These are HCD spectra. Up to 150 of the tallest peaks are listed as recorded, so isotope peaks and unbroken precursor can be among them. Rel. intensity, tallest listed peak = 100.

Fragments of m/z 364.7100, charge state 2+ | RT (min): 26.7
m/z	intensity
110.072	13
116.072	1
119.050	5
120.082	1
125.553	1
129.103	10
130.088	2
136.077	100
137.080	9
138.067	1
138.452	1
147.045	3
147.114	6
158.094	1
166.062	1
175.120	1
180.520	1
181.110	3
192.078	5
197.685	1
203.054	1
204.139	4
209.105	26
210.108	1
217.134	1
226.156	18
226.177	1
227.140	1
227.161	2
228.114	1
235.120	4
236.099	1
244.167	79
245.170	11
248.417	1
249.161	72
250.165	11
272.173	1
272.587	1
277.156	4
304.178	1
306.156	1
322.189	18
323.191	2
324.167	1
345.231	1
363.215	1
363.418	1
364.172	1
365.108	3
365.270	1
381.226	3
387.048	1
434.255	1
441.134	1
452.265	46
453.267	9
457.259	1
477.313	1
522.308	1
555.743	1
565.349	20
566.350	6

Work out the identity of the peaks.
147.11 -> y1 +K, 244.17 -> y2 +P, 381.23 -> y3 +H, 452.27 -> y4 +A, 565.35 -> y5 +I, 277.16 -> b2 +YI, 129.10 -> y1-H2O, 130.09 -> y1-NH3, 226.16 -> y2-H2O, 227.14 -> y2-NH3, 363.22 -> y3-H2O, 434.26 -> y4-H2O, 249.16 -> a2, 181.11 -> internal-AH-CO, 209.11 -> internal-AH, 235.12 -> internal-HP, 306.16 -> internal-AHP, 322.19 -> internal-IAH, 110.07 -> Imm-H, 136.08 -> Imm-Y, 137.08 -> Imm-Y 13C, 210.11 -> internal-AH 13C, 227.16 -> y2-H2O 13C, 245.17 -> y2 13C, 250.17 -> a2 13C, 323.19 -> internal-IAH 13C, 453.27 -> y4 13C, 566.35 -> y5 13C

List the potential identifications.
1. YIAHPK	very strong, 99%

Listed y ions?
y1, y2, y3, y4 and y5.

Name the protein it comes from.
Large ribosomal subunit protein eL29 (RPL29, P47914), residues 98 to 103.

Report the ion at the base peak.
m/z 136.077 corresponds to Imm-Y, i.e. the immonium ion of tyrosine.